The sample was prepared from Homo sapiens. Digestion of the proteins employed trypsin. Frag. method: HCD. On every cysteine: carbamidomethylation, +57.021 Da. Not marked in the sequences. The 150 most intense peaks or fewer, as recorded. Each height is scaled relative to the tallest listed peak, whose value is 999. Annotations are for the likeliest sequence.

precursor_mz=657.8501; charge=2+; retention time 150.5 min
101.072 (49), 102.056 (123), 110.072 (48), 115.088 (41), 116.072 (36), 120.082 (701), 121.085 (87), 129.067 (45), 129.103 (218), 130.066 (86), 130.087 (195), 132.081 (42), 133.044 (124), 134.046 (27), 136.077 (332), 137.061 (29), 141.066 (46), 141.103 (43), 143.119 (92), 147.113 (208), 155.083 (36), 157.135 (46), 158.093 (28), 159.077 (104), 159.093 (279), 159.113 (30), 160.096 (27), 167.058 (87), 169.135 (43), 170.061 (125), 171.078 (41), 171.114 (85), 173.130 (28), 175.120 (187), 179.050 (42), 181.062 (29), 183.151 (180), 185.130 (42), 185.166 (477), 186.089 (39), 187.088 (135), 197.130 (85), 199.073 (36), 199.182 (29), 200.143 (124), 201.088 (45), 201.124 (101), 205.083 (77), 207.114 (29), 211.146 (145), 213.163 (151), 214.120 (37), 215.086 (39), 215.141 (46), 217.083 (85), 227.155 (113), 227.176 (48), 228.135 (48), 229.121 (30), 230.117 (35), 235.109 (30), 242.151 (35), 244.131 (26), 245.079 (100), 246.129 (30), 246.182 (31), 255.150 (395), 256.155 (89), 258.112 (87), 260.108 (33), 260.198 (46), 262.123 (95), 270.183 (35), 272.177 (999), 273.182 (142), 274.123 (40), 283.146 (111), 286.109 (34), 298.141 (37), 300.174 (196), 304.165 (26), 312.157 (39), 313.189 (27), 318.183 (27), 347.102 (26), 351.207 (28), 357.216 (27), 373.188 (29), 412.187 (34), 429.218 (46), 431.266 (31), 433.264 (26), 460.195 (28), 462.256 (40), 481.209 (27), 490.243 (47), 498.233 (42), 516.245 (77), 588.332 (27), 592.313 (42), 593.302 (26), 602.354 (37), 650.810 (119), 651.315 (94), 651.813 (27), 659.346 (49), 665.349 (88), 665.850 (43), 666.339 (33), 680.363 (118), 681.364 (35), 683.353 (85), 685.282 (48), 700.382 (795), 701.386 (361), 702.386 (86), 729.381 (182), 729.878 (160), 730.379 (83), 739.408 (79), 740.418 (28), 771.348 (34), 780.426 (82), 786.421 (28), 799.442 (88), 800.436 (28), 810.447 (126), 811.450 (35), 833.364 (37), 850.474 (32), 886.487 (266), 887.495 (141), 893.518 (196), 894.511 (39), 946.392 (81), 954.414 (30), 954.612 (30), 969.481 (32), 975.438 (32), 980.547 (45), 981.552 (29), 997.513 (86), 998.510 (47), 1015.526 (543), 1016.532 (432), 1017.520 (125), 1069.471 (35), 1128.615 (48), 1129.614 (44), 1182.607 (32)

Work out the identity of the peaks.
y1 +R (175.120), y2 +E (304.165), y3 +W (490.243), y5 +PI (700.382), y6 +V (799.442), y7 +S (886.487), y8 +Q[+0.9840] (1015.526), y9 +I (1128.615), b2 +WI (300.174), b3 +Q[+0.9840] (429.218), b4 +S (516.245), y1-NH3 (158.093), y5-NH3 (683.353), y8-H2O (997.513), b3-NH3 (412.187), b4-H2O (498.233), a2 (272.177), E immonium (102.056), W immonium (159.093), W immonium isotope (160.096), a2 isotope (273.182), y5 isotope (701.386), y5 2nd isotope (702.386), y7 isotope (887.495), y8-H2O isotope (998.510), y8 isotope (1016.532), y9 isotope (1129.614)

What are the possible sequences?
- WIQ[+0.9840]SVPIWER (99%)

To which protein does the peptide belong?
Sulfotransferase 2A1 (SULT2A1, Q06520), residues 65 to 74.

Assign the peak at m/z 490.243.
The peak at m/z 490.243 is the ion y3, which here means the last 3 residues (WER), charge 1+.

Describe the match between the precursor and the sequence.
Expected m/z 657.8457; deviation +6.7 ppm.